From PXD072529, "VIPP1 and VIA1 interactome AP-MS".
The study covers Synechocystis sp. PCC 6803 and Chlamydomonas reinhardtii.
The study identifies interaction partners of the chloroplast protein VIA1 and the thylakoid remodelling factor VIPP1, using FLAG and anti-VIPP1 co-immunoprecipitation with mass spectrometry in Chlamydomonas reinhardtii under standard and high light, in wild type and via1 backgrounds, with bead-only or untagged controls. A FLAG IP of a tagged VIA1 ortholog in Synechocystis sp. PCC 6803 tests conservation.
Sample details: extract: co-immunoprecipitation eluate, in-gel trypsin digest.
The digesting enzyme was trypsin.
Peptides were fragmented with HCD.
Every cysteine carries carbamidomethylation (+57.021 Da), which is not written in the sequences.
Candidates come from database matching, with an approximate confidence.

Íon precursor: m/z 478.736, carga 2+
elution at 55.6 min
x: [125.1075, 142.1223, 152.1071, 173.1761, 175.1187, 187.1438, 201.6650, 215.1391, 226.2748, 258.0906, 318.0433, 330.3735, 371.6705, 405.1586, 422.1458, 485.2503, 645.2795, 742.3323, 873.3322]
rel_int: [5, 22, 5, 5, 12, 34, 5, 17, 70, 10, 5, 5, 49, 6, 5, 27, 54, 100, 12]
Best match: LTPCFYR, probability 0.98
PTMs: only the fixed ones; Explained intensity: 69%; Cleavages seen: 4 of 6; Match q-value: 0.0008; Source protein: Photosystem I reaction center subunit II, chloroplastic (psaD, Q39615); Residues the ladder does not order: L1-T2, F5-Y6
Annotation:
y(1): 175.12
a(2): 187.14
b(2): 215.14
internal PC: 258.09
y(5)(2+): 371.67
internal PCF: 405.16
y(3): 485.25
y(4): 645.28
y(5): 742.33